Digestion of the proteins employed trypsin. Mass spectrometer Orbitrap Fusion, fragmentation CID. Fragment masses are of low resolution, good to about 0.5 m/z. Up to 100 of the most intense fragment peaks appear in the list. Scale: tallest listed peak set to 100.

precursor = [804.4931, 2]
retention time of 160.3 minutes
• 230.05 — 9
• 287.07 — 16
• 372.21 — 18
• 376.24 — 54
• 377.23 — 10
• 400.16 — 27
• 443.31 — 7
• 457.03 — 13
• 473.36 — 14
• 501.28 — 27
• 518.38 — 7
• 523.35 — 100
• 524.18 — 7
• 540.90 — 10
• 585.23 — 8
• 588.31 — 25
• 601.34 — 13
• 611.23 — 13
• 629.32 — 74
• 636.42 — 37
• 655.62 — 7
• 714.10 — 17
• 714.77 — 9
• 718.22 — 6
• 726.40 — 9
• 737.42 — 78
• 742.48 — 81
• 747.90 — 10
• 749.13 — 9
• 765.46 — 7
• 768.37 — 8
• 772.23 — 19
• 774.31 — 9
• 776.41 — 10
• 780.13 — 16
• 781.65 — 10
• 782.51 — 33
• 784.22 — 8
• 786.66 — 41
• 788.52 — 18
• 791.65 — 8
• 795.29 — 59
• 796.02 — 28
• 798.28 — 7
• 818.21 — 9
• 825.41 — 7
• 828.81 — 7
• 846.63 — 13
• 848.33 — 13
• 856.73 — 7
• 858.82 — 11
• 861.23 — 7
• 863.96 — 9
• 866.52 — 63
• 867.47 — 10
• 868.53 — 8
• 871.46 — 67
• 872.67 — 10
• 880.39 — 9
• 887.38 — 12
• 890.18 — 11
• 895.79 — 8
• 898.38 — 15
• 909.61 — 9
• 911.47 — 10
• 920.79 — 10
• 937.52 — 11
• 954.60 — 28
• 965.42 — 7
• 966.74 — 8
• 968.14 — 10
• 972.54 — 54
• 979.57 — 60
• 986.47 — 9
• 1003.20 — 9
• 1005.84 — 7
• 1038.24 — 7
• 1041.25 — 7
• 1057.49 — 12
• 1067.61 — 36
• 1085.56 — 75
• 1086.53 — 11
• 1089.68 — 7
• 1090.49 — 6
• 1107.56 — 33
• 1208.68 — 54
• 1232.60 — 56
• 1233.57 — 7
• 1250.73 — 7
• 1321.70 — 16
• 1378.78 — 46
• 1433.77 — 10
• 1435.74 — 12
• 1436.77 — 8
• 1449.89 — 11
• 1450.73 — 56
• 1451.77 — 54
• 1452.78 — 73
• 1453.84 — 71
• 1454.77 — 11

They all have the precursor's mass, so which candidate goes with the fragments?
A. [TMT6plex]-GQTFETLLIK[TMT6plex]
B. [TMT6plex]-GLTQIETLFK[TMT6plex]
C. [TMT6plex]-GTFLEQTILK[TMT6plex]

Answer: B
Matched b and y ions per candidate: 5 for A, 18 for B and 5 for C.

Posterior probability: 0.99
Labelled peaks:
* 287.07 = b1
* 372.21 = a2
* 376.24 = y1
* 377.23 = y1 13C
* 400.16 = b2
* 473.36 = a3
* 501.28 = b3
* 523.35 = y2
* 524.18 = y2 13C
* 601.34 = a4
* 629.32 = b4
* 636.42 = y3
* 737.42 = y4
* 742.48 = b5
* 795.29 = precursor-H2O²⁺
* 866.52 = y5
* 867.47 = y5 13C
* 871.46 = b6
* 954.60 = b7-H2O
* 972.54 = b7
* 979.57 = y6
* 1067.61 = b8-H2O
* 1085.56 = b8
* 1086.53 = b8 13C
* 1089.68 = y7-H2O
* 1107.56 = y7
* 1208.68 = y8
* 1232.60 = b9
* 1233.57 = b9 13C
* 1321.70 = y9